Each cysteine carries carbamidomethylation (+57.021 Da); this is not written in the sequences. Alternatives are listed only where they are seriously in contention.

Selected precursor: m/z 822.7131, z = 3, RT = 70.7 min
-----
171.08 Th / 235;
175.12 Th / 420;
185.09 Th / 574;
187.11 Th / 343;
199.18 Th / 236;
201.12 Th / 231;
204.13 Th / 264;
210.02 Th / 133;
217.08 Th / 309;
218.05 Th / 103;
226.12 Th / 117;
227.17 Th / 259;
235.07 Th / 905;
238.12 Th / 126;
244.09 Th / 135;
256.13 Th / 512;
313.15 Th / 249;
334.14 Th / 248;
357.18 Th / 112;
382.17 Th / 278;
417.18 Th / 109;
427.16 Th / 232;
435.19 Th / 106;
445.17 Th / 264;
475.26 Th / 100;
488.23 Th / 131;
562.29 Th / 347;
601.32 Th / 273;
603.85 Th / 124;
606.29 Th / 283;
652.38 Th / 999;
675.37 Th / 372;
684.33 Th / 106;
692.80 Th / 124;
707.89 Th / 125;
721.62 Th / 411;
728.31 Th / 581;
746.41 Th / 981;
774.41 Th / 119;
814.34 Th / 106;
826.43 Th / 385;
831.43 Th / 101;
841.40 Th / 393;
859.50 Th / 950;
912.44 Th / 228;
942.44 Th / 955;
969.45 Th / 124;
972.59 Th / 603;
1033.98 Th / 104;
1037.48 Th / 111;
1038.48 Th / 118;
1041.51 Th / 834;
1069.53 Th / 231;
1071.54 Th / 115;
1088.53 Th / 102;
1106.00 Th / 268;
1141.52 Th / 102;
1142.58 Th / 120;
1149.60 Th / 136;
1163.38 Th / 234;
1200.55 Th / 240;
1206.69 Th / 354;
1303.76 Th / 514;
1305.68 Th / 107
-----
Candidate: SPAGSEDCDDEPPHLIALSSVNR
Confidence in the match: confident, 99%
Modified residues: only the fixed ones
Formula: C101H160N30O40S
Precursor mass error: +1.9 ppm
Share of listed intensity explained: 50%
Bond coverage: 14 of 22
Protein's organism: Mus musculus
Labelled peaks:
-----
171.08 Th / 235 [none];
175.12 Th / 420 [y1];
185.09 Th / 574 [b2];
187.11 Th / 343 [int SV];
199.18 Th / 236 [int LI-CO];
201.12 Th / 231 [int LS];
204.13 Th / 264 [none];
210.02 Th / 133 [none];
217.08 Th / 309 [int SE];
218.05 Th / 103 [none];
226.12 Th / 117 [int PAG];
227.17 Th / 259 [int LI];
235.07 Th / 905 [none];
238.12 Th / 126 [b3-H2O];
244.09 Th / 135 [none];
256.13 Th / 512 [b3];
313.15 Th / 249 [b4];
334.14 Th / 248 [none];
357.18 Th / 112 [none];
382.17 Th / 278 [b5-H2O];
417.18 Th / 109 [none];
427.16 Th / 232 [none];
435.19 Th / 106 [none];
445.17 Th / 264 [none];
475.26 Th / 100 [y4];
488.23 Th / 131 [none];
562.29 Th / 347 [y5];
601.32 Th / 273 [none];
603.85 Th / 124 [y11++];
606.29 Th / 283 [none];
652.38 Th / 999 [y12++];
675.37 Th / 372 [y6];
684.33 Th / 106 [none];
692.80 Th / 124 [none];
707.89 Th / 125 [y13-H2O++];
721.62 Th / 411 [none];
728.31 Th / 581 [none];
746.41 Th / 981 [y7];
774.41 Th / 119 [y14++];
814.34 Th / 106 [none];
826.43 Th / 385 [none];
831.43 Th / 101 [none];
841.40 Th / 393 [none];
859.50 Th / 950 [y8];
912.44 Th / 228 [none];
942.44 Th / 955 [none];
969.45 Th / 124 [y17++];
972.59 Th / 603 [none];
1033.98 Th / 104 [y18++];
1037.48 Th / 111 [none];
1038.48 Th / 118 [none];
1041.51 Th / 834 [none];
1069.53 Th / 231 [none];
1071.54 Th / 115 [none];
1088.53 Th / 102 [none];
1106.00 Th / 268 [y20++];
1141.52 Th / 102 [y21++];
1142.58 Th / 120 [none];
1149.60 Th / 136 [none];
1163.38 Th / 234 [b11];
1200.55 Th / 240 [none];
1206.69 Th / 354 [y11];
1303.76 Th / 514 [y12];
1305.68 Th / 107 [none]
-----

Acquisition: Sample from Mus musculus. Recorded for this sample: material: embryonic stem cells. Cleaved with trypsin. MS instrument: Q Exactive Plus.